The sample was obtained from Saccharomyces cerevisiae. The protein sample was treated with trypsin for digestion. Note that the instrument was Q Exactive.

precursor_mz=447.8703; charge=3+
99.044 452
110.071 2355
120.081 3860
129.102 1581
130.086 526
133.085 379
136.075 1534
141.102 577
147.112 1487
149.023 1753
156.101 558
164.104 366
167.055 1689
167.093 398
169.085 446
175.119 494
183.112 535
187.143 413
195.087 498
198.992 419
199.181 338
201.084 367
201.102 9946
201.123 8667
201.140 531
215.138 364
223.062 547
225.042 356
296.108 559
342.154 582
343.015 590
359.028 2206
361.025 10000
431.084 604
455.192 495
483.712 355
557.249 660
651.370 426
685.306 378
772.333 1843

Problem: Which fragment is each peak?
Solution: y_1 +K = 147.112; y_2 +C[Methylthio] = 296.108; y_5 +LEF = 685.306; y_6 +S = 772.333; y_8++ +GH = 483.712; y_9++ +F = 557.249; y_1-H2O = 129.102; y_1-NH3 = 130.086; a_2 = 201.123; internal-FGH = 342.154; immonium H = 110.071; immonium F = 120.081

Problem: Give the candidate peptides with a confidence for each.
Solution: DIFGHSLEFC[Methylthio]K
ID confidence: 0.99

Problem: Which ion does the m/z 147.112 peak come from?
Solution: What appears at m/z 147.112 is y_1, namely the last residue (K), charge 1+.

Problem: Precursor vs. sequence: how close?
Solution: Against the calculated m/z of 447.8704, the error is -0.2 ppm.

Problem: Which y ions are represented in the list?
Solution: y1, y2, y5, y6, y8 and y9.

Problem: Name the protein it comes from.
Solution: mRNA-binding protein PUF3 (PUF3, Q07807), residues 538 to 548.